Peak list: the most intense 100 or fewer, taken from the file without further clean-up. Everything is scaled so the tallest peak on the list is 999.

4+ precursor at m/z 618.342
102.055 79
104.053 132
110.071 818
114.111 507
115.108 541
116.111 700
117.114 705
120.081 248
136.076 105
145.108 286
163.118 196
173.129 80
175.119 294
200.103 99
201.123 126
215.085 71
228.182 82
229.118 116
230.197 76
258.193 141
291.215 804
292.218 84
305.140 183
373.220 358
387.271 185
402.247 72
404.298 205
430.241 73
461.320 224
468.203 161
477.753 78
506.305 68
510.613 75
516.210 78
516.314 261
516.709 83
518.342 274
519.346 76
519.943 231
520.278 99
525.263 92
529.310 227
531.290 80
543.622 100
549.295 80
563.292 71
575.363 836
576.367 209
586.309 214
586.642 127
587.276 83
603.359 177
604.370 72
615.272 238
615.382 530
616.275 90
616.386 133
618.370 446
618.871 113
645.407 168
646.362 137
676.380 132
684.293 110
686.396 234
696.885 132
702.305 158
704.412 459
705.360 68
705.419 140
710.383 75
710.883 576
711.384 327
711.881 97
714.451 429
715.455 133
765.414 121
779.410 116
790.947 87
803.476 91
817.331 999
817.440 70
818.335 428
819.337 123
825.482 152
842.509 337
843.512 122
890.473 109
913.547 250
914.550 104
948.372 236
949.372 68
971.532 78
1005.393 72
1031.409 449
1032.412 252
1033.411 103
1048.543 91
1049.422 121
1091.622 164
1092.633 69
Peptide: [+144.1021]-IN[+0.9840]GVFVDK[+144.1021]EEHAQVVELVR
Confidence: confident, 99%
Modifications: an iTRAQ 4-plex tag on the N-terminus, deamidation on N2 and an iTRAQ 4-plex tag on K8 | Chemical formula: C105[13C]6H180N28[15N]2O33 | Calculated mass: 2469.3471 Da | Share of listed intensity explained: 48% | Backbone bonds with an ion: 15 of 18 | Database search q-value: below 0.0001 | Source protein: Na(+)/H(+) exchange regulatory cofactor NHE-RF3 (Pdzk1, Q9JIL4) | Position in protein: 58-76 | Organism: Mus musculus | Precursor neutral mass: 2469.339 Da | Residues whose order the peaks leave open: V6-D7, K8-E9, L17-V18
Explained peaks: 102.06: immonium E | 110.07: immonium H | 114.11: tag reporter | 115.11: tag reporter | 116.11: tag reporter | 117.11: tag reporter | 120.08: immonium F | 145.11: tag ion | 175.12: y1 | 230.20: a1 | 258.19: b1 | 373.22: b2 | 387.27: y3 | 402.25: a3 | 430.24: b3 | 516.31: y4 | 519.94: b11+++ | 520.28: b11+++ iso1 | 529.31: b4 | 531.29: internal K[+144.1021]EE | 543.62: b12+++ | 586.31: b13+++ | 586.64: b13+++ iso1 | 615.38: y5 | 616.39: y5 iso1 | 646.36: b9++ | 676.38: b5 | 710.88: b10++ | 711.38: b10++ iso1 | 711.88: b10++ iso2 | 714.45: y6 | 715.46: y6 iso1 | 779.41: b11++ | 790.95: y12++ | 825.48: y7-NH3 | 842.51: y7 | 843.51: y7 iso1 | 890.47: b7 | 913.55: y8 | 914.55: y8 iso1 | 971.53: y15++

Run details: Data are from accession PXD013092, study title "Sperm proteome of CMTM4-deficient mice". organism=Mus musculus. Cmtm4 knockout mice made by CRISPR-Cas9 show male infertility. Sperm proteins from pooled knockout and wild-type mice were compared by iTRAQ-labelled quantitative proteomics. Digested with trypsin. What were the spectra measured on? Q Exactive.